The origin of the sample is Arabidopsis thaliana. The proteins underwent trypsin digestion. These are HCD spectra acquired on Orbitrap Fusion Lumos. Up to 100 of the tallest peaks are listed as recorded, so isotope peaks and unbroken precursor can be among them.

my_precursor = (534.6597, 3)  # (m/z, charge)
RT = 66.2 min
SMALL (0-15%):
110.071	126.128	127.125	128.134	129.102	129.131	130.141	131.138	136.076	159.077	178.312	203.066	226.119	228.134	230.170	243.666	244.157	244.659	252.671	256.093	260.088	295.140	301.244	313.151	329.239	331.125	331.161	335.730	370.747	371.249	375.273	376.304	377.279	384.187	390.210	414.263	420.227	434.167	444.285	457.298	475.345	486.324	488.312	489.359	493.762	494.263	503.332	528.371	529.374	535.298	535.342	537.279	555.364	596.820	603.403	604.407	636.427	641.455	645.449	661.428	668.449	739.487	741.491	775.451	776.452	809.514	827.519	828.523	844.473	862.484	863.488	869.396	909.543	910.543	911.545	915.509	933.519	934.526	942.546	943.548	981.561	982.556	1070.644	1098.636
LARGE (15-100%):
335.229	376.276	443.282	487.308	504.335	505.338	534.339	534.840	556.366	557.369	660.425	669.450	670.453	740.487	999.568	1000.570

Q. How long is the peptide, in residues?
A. It has 11 residues.

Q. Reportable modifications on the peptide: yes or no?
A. Yes, it carries a TMT 6/10/11-plex tag on the N-terminus and a TMT 6/10/11-plex tag on K11.

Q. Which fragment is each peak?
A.
| m/z | ion |
|---|---|
| 126.128 | tag reporter |
| 127.125 | tag reporter |
| 128.134 | tag reporter |
| 129.131 | tag reporter |
| 130.141 | tag reporter |
| 131.138 | tag reporter |
| 159.077 | internal-AS |
| 203.066 | internal-SD |
| 228.134 | internal-NI |
| 230.170 | whole tag |
| 244.157 | y2-17^2 |
| 244.659 | y2-17^2 M+1 |
| 252.671 | y2^2 |
| 260.088 | internal-SDG |
| 301.244 | a1 |
| 329.239 | b1 |
| 331.125 | internal-ASDG |
| 376.276 | y1 |
| 377.279 | y1 M+1 |
| 443.282 | b2 |
| 444.285 | b2 M+1 |
| 486.324 | y2-18 |
| 487.308 | y2-17 |
| 488.312 | y2-17 M+1 |
| 504.335 | y2 |
| 505.338 | y2 M+1 |
| 528.371 | a3 |
| 529.374 | a3 M+1 |
| 556.366 | b3 |
| 557.369 | b3 M+1 |
| 603.403 | y3 |
| 604.407 | y3 M+1 |
| 641.455 | a4 |
| 660.425 | y4 |
| 661.428 | y4 M+1 |
| 669.450 | b4 |
| 670.453 | b4 M+1 |
| 740.487 | b5 |
| 741.491 | b5 M+1 |
| 775.451 | y5 |
| 776.452 | y5 M+1 |
| 809.514 | b6-18 |
| 827.519 | b6 |
| 828.523 | b6 M+1 |
| 844.473 | y6-18 |
| 862.484 | y6 |
| 863.488 | y6 M+1 |
| 915.509 | y7-18 |
| 933.519 | y7 |
| 934.526 | y7 M+1 |
| 942.546 | b7 |
| 943.548 | b7 M+1 |
| 981.561 | b8-18 |
| 982.556 | b8-18 M+1 |
| 999.568 | b8 |
| 1000.570 | b8 M+1 |
| 1070.644 | a9 |
| 1098.636 | b9 |

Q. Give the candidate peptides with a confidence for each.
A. (+229.16)-VNILASDGVQK(+229.16), 99%

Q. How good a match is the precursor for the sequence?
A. m/z (calc) = 534.6591; error = +1.2 ppm.